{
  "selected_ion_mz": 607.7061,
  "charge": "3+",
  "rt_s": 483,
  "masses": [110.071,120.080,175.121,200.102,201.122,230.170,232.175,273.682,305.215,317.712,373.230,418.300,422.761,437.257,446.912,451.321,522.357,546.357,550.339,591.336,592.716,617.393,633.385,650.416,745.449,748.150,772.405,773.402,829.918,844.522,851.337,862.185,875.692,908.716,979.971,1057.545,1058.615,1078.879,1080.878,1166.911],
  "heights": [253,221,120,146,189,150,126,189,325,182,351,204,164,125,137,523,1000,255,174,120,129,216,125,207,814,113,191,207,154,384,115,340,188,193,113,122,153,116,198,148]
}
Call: (+304.21)-LQAQVVDLQAK(+304.21)
Match confidence: very strong, 99%
Molecular formula: C69[13C]14H143N17[15N]4O23; Precursor mass error: -2.9 ppm; Backbone bonds with an ion: 9 of 10; Protein: FYVE and coiled-coil domain-containing protein 1 (FYCO1, Q9BQS8); Taxon: Homo sapiens
Peak annotations:
200.102 → int. QA
305.215 → whole tag
418.300 → b1
451.321 → y1
522.357 → y2
546.357 → b2
617.393 → b3
633.385 → y3-NH3
650.416 → y3
745.449 → b4
844.522 → b5
1058.615 → b7

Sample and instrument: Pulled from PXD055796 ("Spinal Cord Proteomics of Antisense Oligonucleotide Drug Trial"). Sample from Homo sapiens. The sample: run type: fraction series; material: spinal cord tissue; extract: high-pH reversed-phase peptide fraction; fraction: 05. Digestion enzyme: trypsin. Instrument = Orbitrap Astral; fragmentation = HCD.